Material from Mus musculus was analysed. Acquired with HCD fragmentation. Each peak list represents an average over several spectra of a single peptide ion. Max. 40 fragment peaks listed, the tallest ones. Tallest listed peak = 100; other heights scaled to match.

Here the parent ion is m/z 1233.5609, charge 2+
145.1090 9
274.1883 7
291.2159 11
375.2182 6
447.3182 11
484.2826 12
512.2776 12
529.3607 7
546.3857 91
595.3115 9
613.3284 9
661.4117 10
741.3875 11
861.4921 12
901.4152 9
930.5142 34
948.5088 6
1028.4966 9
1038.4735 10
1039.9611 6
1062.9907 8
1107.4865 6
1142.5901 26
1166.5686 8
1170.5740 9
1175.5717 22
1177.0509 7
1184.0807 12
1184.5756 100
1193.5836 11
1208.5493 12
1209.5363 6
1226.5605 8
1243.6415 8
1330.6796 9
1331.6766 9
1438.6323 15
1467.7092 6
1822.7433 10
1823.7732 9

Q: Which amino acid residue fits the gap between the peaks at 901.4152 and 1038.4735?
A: The two peaks differ by 137.0583; this matches histidine (H), residue mass 137.0589.

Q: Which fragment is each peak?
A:
ion	m/z
cleaved tag	145.1090
y1-NH3	274.1883
y1	291.2159
b2	375.2182
y2	447.3182
a3	484.2826
b3	512.2776
y3-NH3	529.3607
y3	546.3857
b4-H2O	595.3115
b4	613.3284
y4	661.4117
b5	741.3875
y6	861.4921
b6	901.4152
y7-H3PO4	930.5142
y7	1028.4966
b7	1038.4735
y17-H3PO4^2+	1062.9907
b8-H2O	1107.4865
y9-H3PO4	1142.5901
precursor-H3PO4^2+	1184.5756
b9-H2O	1208.5493
b9-NH3	1209.5363
b9	1226.5605
y10-H3PO4	1243.6415
y11-H3PO4	1330.6796
y11-H3PO4 isotope	1331.6766
b11	1438.6323
b15-H3PO4	1822.7433
b15-H3PO4 isotope	1823.7732

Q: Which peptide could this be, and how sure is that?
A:
  (+144.10)-VMHTQC(+57.02)HSTPDS(+79.97)AEDVRK(+144.10) (99%)

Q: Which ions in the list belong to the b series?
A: b2, b3, b4, b5, b6, b7, b9 and b11.

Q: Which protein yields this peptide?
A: Alpha-2-HS-glycoprotein (Ahsg, P29699), residues 127 to 144.

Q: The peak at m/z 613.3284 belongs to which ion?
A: You are looking at b4 at m/z 613.3284, which corresponds to the first 4 residues (VMHT), charge 1+.